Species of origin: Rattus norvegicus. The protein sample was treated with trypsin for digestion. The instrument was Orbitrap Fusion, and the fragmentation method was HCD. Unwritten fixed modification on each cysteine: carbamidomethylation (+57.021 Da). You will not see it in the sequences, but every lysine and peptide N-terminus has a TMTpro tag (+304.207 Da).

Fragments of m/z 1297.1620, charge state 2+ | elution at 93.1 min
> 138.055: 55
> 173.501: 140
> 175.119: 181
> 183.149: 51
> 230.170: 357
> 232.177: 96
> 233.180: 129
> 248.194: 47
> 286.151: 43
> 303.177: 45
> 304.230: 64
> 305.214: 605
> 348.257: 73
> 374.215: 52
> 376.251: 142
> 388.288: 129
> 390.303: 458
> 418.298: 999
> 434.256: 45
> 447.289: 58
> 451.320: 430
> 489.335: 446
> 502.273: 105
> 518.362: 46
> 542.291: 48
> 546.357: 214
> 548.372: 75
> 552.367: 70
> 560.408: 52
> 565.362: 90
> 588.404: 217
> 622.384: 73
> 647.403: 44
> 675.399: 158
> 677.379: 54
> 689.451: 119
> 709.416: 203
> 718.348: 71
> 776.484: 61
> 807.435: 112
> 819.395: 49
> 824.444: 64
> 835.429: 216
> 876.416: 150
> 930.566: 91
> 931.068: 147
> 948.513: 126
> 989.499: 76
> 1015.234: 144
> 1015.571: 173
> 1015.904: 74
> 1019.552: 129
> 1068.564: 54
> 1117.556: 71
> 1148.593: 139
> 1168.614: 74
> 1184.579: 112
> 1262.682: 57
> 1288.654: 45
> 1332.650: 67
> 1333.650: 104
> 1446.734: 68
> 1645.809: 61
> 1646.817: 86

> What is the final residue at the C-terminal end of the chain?
Arginine, written R.

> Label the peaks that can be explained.
175.119 y1+ | 303.177 y2+ | 374.215 y3+ | 502.273 y4+ | 718.348 y6+ | 819.395 y7+ | 876.416 y8+ | 989.499 y9+ | 1117.556 y10+ | 1332.650 y12+ | 1645.809 y15+ | 418.298 b1+ | 546.357 b2+ | 675.399 b3+ | 835.429 b4+ | 948.513 b5+ | 1019.552 b6+ | 1148.593 b7+ | 286.151 y2-NH3+ | 390.303 a1+ | 518.362 a2+ | 647.403 a3+ | 807.435 a4+ | 1288.654 parent-NH3++ | 305.214 intact tag | 1333.650 y12+ isotope | 1646.817 y15+ isotope

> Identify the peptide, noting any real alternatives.
LQECIAELSQQLGTSEQAQR
Estimated confidence: 99%
Other possibilities: none close
Likely also present: LAVTSYNDIQDLMDSGNK, charge 2, m/z 1296.67; its peaks: 451.320 y1+ | 489.335 b2+ | 565.362 y2+ | 588.404 b3+ | 622.384 y3+ | 689.451 b4+ | 709.416 y4+ | 776.484 b5+ | 824.444 y5+ | 1068.564 y7+ | 1168.614 b8+